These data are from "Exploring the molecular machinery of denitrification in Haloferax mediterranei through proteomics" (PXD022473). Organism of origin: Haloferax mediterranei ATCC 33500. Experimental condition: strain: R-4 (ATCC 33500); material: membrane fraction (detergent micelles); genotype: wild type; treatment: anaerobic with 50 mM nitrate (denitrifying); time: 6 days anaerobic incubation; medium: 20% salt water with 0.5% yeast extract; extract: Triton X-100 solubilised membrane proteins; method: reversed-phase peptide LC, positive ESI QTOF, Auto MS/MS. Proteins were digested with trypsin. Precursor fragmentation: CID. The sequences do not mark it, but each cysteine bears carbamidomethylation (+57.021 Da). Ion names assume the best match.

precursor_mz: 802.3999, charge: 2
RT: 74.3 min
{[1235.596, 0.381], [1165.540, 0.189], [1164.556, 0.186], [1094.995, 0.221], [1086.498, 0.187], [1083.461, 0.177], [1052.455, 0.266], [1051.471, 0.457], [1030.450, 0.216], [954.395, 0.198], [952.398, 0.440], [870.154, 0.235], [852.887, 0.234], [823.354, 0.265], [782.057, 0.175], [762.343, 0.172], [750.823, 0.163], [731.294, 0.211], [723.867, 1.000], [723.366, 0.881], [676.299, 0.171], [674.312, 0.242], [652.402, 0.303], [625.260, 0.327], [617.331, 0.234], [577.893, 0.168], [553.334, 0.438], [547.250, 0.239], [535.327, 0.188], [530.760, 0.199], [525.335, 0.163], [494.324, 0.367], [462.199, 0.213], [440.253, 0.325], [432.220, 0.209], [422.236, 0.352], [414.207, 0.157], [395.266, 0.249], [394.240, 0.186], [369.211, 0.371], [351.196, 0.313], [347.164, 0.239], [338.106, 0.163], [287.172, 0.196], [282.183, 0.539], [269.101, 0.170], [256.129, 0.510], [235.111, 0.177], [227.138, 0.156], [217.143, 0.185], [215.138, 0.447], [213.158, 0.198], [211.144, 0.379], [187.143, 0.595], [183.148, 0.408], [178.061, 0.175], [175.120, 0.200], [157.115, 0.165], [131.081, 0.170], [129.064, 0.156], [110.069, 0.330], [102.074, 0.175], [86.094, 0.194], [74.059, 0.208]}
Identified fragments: 175.120 [y(1)] | 432.220 [y(3)] | 547.250 [y(4)] | 676.299 [y(5)] | 823.354 [y(6)] | 952.398 [y(7)] | 1051.471 [y(8)] | 1164.556 [y(9)] | 1235.596 [y(10)] | 723.366 [y(12)²⁺] | 256.129 [b(3)] | 369.211 [b(4)] | 440.253 [b(5)] | 553.334 [b(6)] | 652.402 [b(7)] | 414.207 [y(3)-H2O] | 351.196 [b(4)-H2O] | 422.236 [b(5)-H2O] | 535.327 [b(6)-H2O] | 131.081 [a(2)] | 282.183 [internal API] | 395.266 [internal PIAL] | 86.094 [imm. L/I] | 723.867 [y(12)²⁺ 13C]
Hits:
1. SAPIALVEFEDEQR (99%)
PTMs: none | Molecular formula: C70H110N18O25 | Precursor error: -2.3 ppm | Bonds covered: 11 of 13 | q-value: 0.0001 | Organism: Haloferax mediterranei | Neutral mass: 1602.785 Da | Order not fixed by the main ion series: S1-A2, E12-Q13